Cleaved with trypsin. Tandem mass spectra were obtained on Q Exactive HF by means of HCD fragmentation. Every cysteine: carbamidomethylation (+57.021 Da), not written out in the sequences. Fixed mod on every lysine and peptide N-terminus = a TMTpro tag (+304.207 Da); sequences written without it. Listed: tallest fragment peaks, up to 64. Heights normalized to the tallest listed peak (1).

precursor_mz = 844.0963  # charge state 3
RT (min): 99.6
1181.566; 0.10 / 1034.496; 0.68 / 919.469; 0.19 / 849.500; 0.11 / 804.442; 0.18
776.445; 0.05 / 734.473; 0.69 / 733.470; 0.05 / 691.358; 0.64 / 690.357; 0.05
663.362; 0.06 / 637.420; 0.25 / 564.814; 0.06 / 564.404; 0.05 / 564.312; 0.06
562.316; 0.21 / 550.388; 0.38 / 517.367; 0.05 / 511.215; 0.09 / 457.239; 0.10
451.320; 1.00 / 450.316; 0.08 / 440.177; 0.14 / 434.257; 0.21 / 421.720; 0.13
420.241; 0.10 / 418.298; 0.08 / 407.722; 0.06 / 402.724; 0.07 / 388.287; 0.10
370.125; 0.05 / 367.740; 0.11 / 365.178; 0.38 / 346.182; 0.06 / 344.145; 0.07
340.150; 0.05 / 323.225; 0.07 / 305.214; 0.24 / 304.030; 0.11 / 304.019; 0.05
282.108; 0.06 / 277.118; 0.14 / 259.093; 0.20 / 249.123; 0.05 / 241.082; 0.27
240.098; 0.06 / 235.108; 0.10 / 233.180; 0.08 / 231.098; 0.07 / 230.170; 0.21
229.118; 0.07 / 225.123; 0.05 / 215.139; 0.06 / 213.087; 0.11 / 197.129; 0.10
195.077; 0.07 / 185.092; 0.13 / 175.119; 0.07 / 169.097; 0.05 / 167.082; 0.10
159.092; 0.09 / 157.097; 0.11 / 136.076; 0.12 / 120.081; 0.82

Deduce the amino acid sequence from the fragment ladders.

Charge 3+ and m/z 844.0963 put the neutral mass of the precursor at 2529.267 Da.

In the y series, reading runs from the C-terminus and begins at water plus a proton (19.018):
y1 451.320: +432.302 = K(+304.21)
y2 550.388: +99.068 = V
y3 637.420: +87.032 = S
y4 734.473: +97.053 = P
y5 849.500: +115.027 = D
Final y -> MH+: 1680.77 = a gap, left open

b series from the N-terminal end, starting value H+ (1.007):
b1 434.257: +433.250 = E with the terminal +304.21
b2 562.316: +128.059 = Q
b3 691.358: +129.042 = E
b4 804.442: +113.084 = L/I
b5 919.469: +115.027 = D
b6 1034.496: +115.027 = D
b7 1181.566: +147.070 = F

Given the precursor mass, the b ion at 1181.566 and the y ion at 849.500 break bonds that are 500.22 apart: a gap, left open

That gives EQELDDF[gap 500.22]DPSVK; these steps do not settle the rest. Each L may be isoleucine.

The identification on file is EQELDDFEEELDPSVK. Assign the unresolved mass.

500.22 = EEEL (calculated 500.212)
Calculated mass 2529.262 Da; observed 2529.267 Da.

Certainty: very high
Labelled peaks:
  120.081 immonium F
  157.097 int(PS-CO)
  167.082 int(PS-H2O)
  185.092 int(PS)
  213.087 int(DP)
  229.118 int(LD)
  231.098 int(EE-CO)
  241.082 int(EE-H2O)
  249.123 int(FE-CO)
  259.093 int(EE)
  277.118 int(FE)
  305.214 intact tag
  344.145 int(LDD)
  367.740 y4++
  434.257 b1
  451.320 y1
  550.388 y2
  562.316 b2
  637.420 y3
  663.362 a3
  691.358 b3
  734.473 y4
  776.445 a4
  804.442 b4
  849.500 y5
  919.469 b5
  1034.496 b6
  1181.566 b7